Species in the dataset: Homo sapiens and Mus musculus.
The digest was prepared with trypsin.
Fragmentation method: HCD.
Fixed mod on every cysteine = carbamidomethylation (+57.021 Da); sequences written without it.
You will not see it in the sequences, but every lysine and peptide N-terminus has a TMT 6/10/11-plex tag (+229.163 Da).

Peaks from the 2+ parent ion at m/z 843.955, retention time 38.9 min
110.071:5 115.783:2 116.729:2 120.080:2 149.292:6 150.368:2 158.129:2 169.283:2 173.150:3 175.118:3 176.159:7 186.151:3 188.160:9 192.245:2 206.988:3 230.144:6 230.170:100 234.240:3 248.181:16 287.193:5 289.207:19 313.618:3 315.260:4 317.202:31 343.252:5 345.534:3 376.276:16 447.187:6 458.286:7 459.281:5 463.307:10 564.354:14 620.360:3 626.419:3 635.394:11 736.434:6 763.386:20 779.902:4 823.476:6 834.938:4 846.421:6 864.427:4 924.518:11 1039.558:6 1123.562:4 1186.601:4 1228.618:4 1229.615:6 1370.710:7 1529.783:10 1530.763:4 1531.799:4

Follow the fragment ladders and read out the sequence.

The precursor ion (m/z 843.955, charge 2+) has a neutral mass of 1685.895 Da.

Series: y; read from: C-terminus; start: water plus a proton (19.018):
y1 376.276: +357.258 = K(+229.16)
y2 463.307: +87.031 = S
y3 564.354: +101.047 = T
y4 635.394: +71.040 = A
y5 736.434: +101.040 = T
y6 823.476: +87.042 = S
y7 924.518: +101.042 = T
y8 1039.558: +115.040 = D
y 1370.710: +331.152 = a gap (residues unknown)
Interval from the last y ion to the full peptide (MH+): 316.19 = S with the terminal +229.16

b ions, from the N-terminus, starting at a proton (1.007):
b1 317.202: +316.195 = S with the terminal +229.16
b 763.386: +446.184 = a gap (residues unknown)
b 864.427: +101.041 = T
b 1123.562: +259.135 = a gap (residues unknown)
From the final b ion to the full peptide (MH+, water subtracted): 545.33 = a gap (residues unknown)

Sequence with mass gaps: S<gap 331.152>DTSTATSK.

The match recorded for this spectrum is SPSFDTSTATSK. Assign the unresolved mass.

PSF weighs 331.153, for the gap of 331.152.
Whole peptide: calculated 1685.888 Da, measured 1685.895.

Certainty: near certain, 99%
What each peak is: 230.17 -> cleaved tag; 317.20 -> b1+; 763.39 -> b5+; 289.21 -> a1+; 376.28 -> y1+; 564.35 -> y3+; 924.52 -> y7+; 635.39 -> y4+; 463.31 -> y2+; 1370.71 -> y11+; 823.48 -> y6+; 447.19 -> int(PSFD); 736.43 -> y5+; 1039.56 -> y8+; 846.42 -> b6-H2O+; 864.43 -> b6+; 834.94 -> prec-H2O++; 1186.60 -> y9+; 1123.56 -> b9+; 120.08 -> immonium F